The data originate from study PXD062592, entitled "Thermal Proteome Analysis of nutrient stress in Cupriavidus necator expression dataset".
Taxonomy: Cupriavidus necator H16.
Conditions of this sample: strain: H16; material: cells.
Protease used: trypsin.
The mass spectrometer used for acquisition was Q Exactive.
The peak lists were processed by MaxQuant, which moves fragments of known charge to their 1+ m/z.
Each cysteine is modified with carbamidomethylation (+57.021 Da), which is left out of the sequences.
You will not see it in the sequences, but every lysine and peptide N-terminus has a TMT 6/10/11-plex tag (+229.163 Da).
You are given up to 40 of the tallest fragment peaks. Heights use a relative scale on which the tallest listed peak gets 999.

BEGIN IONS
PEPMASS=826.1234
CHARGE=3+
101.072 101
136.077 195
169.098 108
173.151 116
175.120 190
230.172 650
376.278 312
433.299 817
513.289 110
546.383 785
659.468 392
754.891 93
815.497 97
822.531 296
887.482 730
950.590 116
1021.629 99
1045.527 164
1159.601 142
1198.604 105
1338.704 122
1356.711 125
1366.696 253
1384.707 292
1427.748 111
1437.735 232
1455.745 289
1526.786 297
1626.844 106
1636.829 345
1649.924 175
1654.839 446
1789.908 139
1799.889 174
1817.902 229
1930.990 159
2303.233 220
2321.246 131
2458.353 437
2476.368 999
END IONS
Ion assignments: nothing assigned
Best match: none found